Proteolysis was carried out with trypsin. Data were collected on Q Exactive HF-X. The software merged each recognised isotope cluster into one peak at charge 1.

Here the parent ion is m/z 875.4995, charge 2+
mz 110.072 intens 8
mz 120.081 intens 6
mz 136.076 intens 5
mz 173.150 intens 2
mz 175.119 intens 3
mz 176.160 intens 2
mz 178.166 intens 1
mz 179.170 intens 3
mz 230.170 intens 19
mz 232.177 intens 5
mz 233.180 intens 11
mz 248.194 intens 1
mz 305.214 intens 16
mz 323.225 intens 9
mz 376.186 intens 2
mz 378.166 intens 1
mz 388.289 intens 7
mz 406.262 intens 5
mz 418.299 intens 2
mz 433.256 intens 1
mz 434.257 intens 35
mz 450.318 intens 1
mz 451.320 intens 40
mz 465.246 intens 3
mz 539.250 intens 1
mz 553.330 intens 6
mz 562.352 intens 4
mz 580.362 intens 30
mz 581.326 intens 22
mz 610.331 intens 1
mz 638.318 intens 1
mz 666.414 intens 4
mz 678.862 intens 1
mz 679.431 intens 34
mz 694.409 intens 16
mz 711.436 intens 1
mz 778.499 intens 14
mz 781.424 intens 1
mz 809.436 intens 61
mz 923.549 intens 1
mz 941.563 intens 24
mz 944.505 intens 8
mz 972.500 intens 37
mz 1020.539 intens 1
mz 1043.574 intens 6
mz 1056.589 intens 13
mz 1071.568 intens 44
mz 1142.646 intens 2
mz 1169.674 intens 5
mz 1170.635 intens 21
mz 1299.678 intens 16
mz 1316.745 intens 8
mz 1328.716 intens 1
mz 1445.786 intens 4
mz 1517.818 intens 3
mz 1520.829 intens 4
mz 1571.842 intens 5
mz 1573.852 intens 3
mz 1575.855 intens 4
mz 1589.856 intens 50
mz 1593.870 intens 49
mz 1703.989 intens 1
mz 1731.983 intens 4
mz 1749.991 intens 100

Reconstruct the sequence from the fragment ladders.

The precursor is at m/z 875.4995, its charge is 2+, and its neutral mass is 1748.984 Da.

The y ions, taken from the C-terminus, build up from water plus a proton (19.018):
y1 451.320: +432.302 = K(+304.21)
y2 580.362: +129.042 = E
y3 679.431: +99.069 = V
y4 778.499: +99.068 = V
y5 941.563: +163.064 = Y
y6 1056.589: +115.026 = D
y7 1169.674: +113.085 = L/I
y8 1316.745: +147.071 = F
Gap from the last y ion to MH+: 433.25 = E with the terminal +304.21

b ladder, read from the N-terminal end, beginning with a proton (1.007):
b1 434.257: +433.250 = E with the terminal +304.21
b2 581.326: +147.069 = F
b3 694.409: +113.083 = L/I
b4 809.436: +115.027 = D
b5 972.500: +163.064 = Y
b6 1071.568: +99.068 = V
b7 1170.635: +99.067 = V
b8 1299.678: +129.043 = E
Delta (MH+ - H2O - last b): 432.30 = K(+304.21)

So the match is [+304.2071]-EFLDYVVEK[+304.2071], and its mass works out to 1748.985 Da. The ladders do not distinguish L from I.

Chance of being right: 99%
Annotated peaks: 1749.99 (precursor) | 809.44 (b4) | 1071.57 (b6) | 451.32 (y1) | 972.50 (b5) | 434.26 (b1) | 679.43 (y3) | 580.36 (y2) | 941.56 (y5) | 581.33 (b2) | 1170.64 (b7) | 305.21 (cleaved tag) | 694.41 (b3) | 1299.68 (b8) | 778.50 (y4) | 1056.59 (y6) | 1316.75 (y8) | 944.51 (a5) | 120.08 (F immonium) | 1043.57 (a6) | 553.33 (a2) | 406.26 (a1) | 136.08 (Y immonium) | 1169.67 (y7) | 666.41 (a3) | 562.35 (y2-H2O) | 376.19 (internal FLD) | 1142.65 (a7) | 923.55 (y5-H2O) | 378.17 (internal DYV) | 539.25 (internal FLDY)